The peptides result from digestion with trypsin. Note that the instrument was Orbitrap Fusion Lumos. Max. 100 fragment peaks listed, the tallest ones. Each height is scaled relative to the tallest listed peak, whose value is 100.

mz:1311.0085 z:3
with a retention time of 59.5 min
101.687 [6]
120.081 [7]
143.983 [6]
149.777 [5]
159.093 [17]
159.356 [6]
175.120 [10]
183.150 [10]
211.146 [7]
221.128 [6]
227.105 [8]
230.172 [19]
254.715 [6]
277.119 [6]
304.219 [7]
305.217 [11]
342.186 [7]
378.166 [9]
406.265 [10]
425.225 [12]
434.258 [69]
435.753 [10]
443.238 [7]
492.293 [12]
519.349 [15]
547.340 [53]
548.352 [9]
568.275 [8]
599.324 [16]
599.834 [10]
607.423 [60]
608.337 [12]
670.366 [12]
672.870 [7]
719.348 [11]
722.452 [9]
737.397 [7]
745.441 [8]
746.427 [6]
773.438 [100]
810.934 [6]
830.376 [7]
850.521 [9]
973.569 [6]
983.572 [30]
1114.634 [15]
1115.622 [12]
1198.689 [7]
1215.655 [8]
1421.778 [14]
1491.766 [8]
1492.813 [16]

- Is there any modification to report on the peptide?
  Yes. Reportable: a TMTpro tag on the N-terminus and a TMTpro tag on K26.

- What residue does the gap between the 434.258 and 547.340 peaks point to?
  The difference is 113.082, which corresponds to leucine or isoleucine (L/I), residue mass 113.084.

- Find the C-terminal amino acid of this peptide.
  Arginine, i.e. R.

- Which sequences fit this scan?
  (tmtpro)-ELPEPLMTFELYDEWIQASNIQEQDK(tmtpro)R
Certainty: confident, 99%
Also possible: -

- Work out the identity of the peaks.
  Imm-F at 120.08, Imm-W at 159.09, y1 at 175.12, internal LP-CO at 183.15, internal LP at 211.15, internal PE at 227.11, internal FE at 277.12, y2²⁺ at 304.22, cleaved tag at 305.22, internal PLM at 342.19, internal TFE at 378.17, a1 at 406.27, b1 at 434.26, a2 at 519.35, b2 at 547.34, y2 at 607.42, internal PLMTFE at 719.35, y3 at 722.45, a4 at 745.44, b4 at 773.44, y11²⁺ at 810.93, y4 at 850.52, b6 at 983.57, b7 at 1114.63, b8 at 1215.66, y9 at 1421.78, b10 at 1491.77, y10 at 1492.81

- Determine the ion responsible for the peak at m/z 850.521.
  m/z 850.521 is assigned as y4, that is, the last 4 residues (QDKR), charge 1+.

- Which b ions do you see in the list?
  b1, b2, b4, b6, b7, b8 and b10.

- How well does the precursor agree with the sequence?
  From the calculated m/z, 1311.0075, an error of +0.8 ppm follows.